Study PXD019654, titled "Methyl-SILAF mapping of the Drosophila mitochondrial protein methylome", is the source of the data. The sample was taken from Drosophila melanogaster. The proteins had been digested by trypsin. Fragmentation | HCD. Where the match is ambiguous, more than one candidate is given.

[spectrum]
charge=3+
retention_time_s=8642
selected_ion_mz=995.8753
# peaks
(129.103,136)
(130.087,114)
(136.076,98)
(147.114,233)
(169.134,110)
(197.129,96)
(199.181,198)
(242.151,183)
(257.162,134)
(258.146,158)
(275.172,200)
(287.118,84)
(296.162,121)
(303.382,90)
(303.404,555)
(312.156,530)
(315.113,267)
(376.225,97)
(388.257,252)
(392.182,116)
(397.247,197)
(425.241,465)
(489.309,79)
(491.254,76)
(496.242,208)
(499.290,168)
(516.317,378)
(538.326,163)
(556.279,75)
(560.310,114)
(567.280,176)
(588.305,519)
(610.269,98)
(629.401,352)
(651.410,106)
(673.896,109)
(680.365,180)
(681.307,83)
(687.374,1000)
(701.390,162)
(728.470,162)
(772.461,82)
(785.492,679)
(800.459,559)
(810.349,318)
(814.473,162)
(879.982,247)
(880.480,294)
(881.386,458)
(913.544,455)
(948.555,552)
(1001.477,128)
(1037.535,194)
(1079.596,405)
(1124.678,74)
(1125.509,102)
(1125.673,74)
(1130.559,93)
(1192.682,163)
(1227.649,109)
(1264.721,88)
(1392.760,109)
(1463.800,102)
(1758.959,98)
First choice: IIPVDIYVPGC[+57.0215]PPTAEALMYGVLQLQK
Posterior probability: 0.99
Lower-ranked matches: none close
Modifications: carbamidomethylation on C11
Calculated mass: 2984.5755 Da
Matched intensity: 70%
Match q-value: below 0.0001
Measured neutral mass: 2984.604 Da
Residues whose order the peaks leave open: I1-D5, P9-C11, P12-T14, E16-A17
Peak assignments: 147.114 y1, 275.172 y2, 388.257 y3, 516.317 y4, 629.401 y5, 728.470 y6, 785.492 y7, 948.555 y8, 1079.596 y9, 1192.682 y10, 1392.760 y12, 1463.800 y13, 1758.959 y16, 879.982 y16++, 538.326 b5, 651.410 b6, 814.473 b7, 913.544 b8, 1227.649 b11, 129.103 y1-H2O, 130.087 y1-NH3, 257.162 y2-H2O, 258.146 y2-NH3, 499.290 y4-NH3, 199.181 a2, 296.162 int(PPT), 312.156 int(PVD), 315.113 int(PGC[+57.0215]), 376.225 int(IYV), 392.182 int(DIY), 425.241 int(IPVD), 491.254 int(VDIY), 496.242 int(PPTAE), 567.280 int(PPTAEA), 588.305 int(PVDIY), 610.269 int(PGC[+57.0215]PPT), 687.374 int(PVDIYV), 136.076 imm. Y, 880.480 y16++ M+1